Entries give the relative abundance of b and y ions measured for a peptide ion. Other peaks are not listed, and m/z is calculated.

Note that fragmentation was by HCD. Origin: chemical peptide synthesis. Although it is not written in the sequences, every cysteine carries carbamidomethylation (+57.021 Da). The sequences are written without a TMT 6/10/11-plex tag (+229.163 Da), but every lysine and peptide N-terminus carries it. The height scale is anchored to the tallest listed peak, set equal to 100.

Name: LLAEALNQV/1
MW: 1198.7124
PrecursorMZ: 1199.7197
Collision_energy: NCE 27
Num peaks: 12
343.254 17 b(1)
360.188 2 y(3)
456.338 31 b(2)
527.375 29 b(3)
544.309 1 y(5)
656.418 69 b(4)
727.455 84 b(5)
744.389 3 y(7)
840.539 100 b(6)
857.473 2 y(8)
954.582 56 b(7)
1082.641 65 b(8)

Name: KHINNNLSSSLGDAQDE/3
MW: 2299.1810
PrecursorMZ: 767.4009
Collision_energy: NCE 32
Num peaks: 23
148.060 25 y(1)
263.087 34 y(2)
294.218 2 b(1) 2+
362.747 10 b(2) 2+
391.146 14 y(3)
419.289 10 b(3) 2+
462.183 3 y(4)
476.311 11 b(4) 2+
533.332 16 b(5) 2+
587.428 14 b(1)
590.354 92 b(6) 2+
634.231 2 y(6)
646.896 91 b(7) 2+
690.412 62 b(8) 2+
724.487 5 b(2)
733.928 38 b(9) 2+
777.444 71 b(10) 2+
833.986 23 b(11) 2+
837.571 6 b(3)
862.496 24 b(12) 2+
920.010 100 b(13) 2+
955.528 29 b(14) 2+
1019.558 8 b(15) 2+

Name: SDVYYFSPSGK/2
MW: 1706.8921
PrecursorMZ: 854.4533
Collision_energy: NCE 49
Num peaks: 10
317.202 11 b(1)
376.276 5 y(1)
432.229 100 b(2)
433.297 6 y(2)
520.329 3 y(3)
531.298 24 b(3)
617.382 9 y(4)
694.361 15 b(4)
704.414 3 y(5)
857.424 4 b(5)

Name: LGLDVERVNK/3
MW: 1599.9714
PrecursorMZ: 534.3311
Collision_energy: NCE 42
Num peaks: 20
343.254 21 b(1)
373.248 14 y(4) 2+
376.276 23 y(1)
400.276 16 b(2)
437.769 3 y(5) 2+
487.303 75 y(6) 2+
490.319 47 y(2)
506.803 10 b(7) 2+
513.360 15 b(3)
544.817 4 y(7) 2+
589.387 31 y(3)
601.359 2 y(8) 2+
613.359 5 b(9) 2+
628.387 100 b(4)
629.869 20 y(9) 2+
727.455 18 b(5)
856.498 11 b(6)
874.531 3 y(5)
1088.626 3 y(7)
1258.732 2 y(9)

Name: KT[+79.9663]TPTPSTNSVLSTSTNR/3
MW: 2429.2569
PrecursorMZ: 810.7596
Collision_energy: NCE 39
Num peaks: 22
175.119 46 y(1)
289.162 10 y(2)
294.218 27 b(1) 2+
384.725 23 b(2) 2+
390.210 6 y(3)
477.242 19 y(4)
578.289 25 y(5)
587.428 27 b(1)
665.321 61 y(6)
682.344 9 y(13) 2+
733.886 7 b(9) 2+
778.405 100 y(7)
877.474 25 y(8)
964.506 39 y(9)
1067.590 7 b(5)
1078.549 27 y(10)
1179.596 17 y(11)
1266.628 15 y(12)
1363.681 53 y(13)
1464.729 15 y(14)
1466.766 8 b(9)
1561.782 23 y(15)

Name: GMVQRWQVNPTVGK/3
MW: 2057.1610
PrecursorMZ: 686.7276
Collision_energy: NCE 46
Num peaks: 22
287.192 42 b(1)
376.276 39 y(1)
401.234 27 b(5) 2+
418.232 98 b(2)
433.297 100 y(2)
494.273 7 b(6) 2+
517.301 94 b(3)
532.366 51 y(3)
558.303 27 b(7) 2+
607.837 9 b(8) 2+
633.413 26 y(4)
645.359 55 b(4)
664.858 23 b(9) 2+
713.385 7 b(10) 2+
730.466 41 y(5)
763.909 3 b(11) 2+
801.460 9 b(5)
844.509 9 y(6)
987.540 9 b(6)
1115.598 4 b(7)
1214.667 3 b(8)
1328.709 8 b(9)

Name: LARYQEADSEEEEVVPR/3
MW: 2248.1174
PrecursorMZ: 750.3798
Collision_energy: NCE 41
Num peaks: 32
175.119 97 y(1)
186.124 14 y(3) 2+
272.172 100 y(2)
285.700 18 b(3) 2+
343.254 69 b(1)
367.232 5 b(4) 2+
371.240 20 y(3)
414.291 50 b(2)
431.261 5 b(5) 2+
470.309 32 y(4)
495.782 22 b(6) 2+
531.301 12 b(7) 2+
570.393 8 b(3)
588.814 91 b(8) 2+
599.351 22 y(5)
632.330 23 b(9) 2+
696.852 34 b(10) 2+
728.394 14 y(6)
733.456 20 b(4)
761.373 23 b(11) 2+
825.894 8 b(12) 2+
857.436 14 y(7)
890.415 4 b(13) 2+
986.479 4 y(8)
990.557 8 b(6)
1061.594 4 b(7)
1073.511 20 y(9)
1176.621 20 b(8)
1188.538 4 y(10)
1259.575 5 y(11)
1263.653 4 b(9)
1392.696 5 b(10)

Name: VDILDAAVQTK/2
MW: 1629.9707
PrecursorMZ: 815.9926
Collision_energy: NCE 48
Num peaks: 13
329.239 23 b(1)
376.276 14 y(1)
444.266 100 b(2)
477.323 10 y(2)
557.350 14 b(3)
605.382 5 y(3)
670.434 6 b(4)
704.450 2 y(4)
775.488 1 y(5)
785.461 28 b(5)
846.525 1 y(6)
856.498 9 b(6)
927.535 4 b(7)

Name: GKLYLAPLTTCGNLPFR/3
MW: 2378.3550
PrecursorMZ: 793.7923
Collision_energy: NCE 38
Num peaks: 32
175.119 13 y(1)
287.192 2 b(1)
322.187 2 y(2)
322.728 7 b(2) 2+
379.270 23 b(3) 2+
419.240 18 y(3)
460.802 100 b(4) 2+
517.344 98 b(5) 2+
532.324 4 y(4)
552.863 90 b(6) 2+
601.389 8 b(7) 2+
638.329 3 y(11) 2+
644.450 9 b(2)
646.367 2 y(5)
657.931 10 b(8) 2+
703.389 10 y(6)
708.455 5 b(9) 2+
757.534 6 b(3)
758.979 2 b(10) 2+
863.419 10 y(7)
867.505 1 b(12) 2+
920.597 13 b(4)
924.526 2 b(13) 2+
964.467 12 y(8)
1033.681 12 b(5)
1065.515 17 y(9)
1103.129 1 b(16) 2+
1104.718 11 b(6)
1178.599 7 y(10)
1275.651 25 y(11)
1346.688 7 y(12)
1459.773 2 y(13)

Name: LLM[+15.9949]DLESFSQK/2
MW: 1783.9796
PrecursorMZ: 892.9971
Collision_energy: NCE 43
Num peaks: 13
343.254 100 b(1)
376.276 45 y(1)
456.338 40 b(2)
504.334 18 y(2)
591.366 26 y(3)
603.374 1 b(3)
718.401 6 b(4)
738.435 11 y(4)
825.467 17 y(5)
954.509 6 y(6)
960.527 1 b(6)
1067.593 9 y(7)
1182.620 3 y(8)

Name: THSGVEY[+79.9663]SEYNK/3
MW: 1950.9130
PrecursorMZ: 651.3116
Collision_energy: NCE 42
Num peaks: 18
234.642 25 b(2) 2+
278.158 26 b(3) 2+
306.669 94 b(4) 2+
331.218 23 b(1)
356.203 39 b(5) 2+
376.276 79 y(1)
420.724 69 b(6) 2+
468.277 45 b(2)
490.319 100 y(2)
542.239 30 b(7) 2+
555.309 28 b(3)
585.755 9 b(8) 2+
612.330 72 b(4)
653.382 72 y(3)
711.399 38 b(5)
782.425 18 y(4)
840.441 22 b(6)
869.457 21 y(5)